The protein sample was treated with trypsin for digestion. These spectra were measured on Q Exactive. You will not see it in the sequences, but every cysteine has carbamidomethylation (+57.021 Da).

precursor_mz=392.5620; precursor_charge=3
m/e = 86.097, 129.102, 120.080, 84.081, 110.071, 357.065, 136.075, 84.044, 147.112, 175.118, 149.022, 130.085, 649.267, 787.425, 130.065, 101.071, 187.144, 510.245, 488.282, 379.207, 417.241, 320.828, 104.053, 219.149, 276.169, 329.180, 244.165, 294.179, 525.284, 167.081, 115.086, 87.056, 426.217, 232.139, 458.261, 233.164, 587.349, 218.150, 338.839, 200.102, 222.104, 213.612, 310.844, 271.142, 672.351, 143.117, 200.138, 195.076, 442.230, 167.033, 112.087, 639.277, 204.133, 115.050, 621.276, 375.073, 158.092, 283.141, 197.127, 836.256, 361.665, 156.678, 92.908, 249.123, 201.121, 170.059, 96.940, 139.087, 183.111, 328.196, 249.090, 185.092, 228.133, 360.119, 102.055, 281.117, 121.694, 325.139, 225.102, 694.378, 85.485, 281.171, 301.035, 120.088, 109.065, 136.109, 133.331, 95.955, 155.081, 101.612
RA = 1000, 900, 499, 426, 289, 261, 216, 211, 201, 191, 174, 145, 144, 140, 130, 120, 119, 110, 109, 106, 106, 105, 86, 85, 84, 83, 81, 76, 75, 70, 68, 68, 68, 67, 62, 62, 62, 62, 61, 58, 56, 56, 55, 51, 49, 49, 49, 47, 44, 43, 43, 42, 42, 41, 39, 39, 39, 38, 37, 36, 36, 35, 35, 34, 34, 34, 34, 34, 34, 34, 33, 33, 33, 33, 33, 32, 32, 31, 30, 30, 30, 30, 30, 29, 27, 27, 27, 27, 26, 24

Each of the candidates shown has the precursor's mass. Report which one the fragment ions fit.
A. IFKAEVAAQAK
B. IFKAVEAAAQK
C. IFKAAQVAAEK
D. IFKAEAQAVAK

The answer is IFKAEVAAQAK, option A. Matched b and y ions by option: 8 for A, 5 for B, 3 for C and 6 for D.

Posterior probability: 99%
Fragment annotation: 147.112: y1+ +K, 218.150: y2+ +A, 417.241: y4+ +AQ, 488.282: y5+ +A, 587.349: y6+ +V, 294.179: y6++, 787.425: y8+ +AE, 458.261: y9++ +K, 129.102: y1-H2O+, 130.085: y1-NH3+, 200.138: y2-H2O+, 201.121: y2-NH3+, 328.196: y3-H2O+, 329.180: y3-NH3+, 233.164: a2+, 271.142: int. AAQ, 84.044: imm(E-H2O), 84.081: imm(K-NH3), 86.097: imm(L/I), 101.071: imm(Q), 102.055: imm(E), 120.080: imm(F)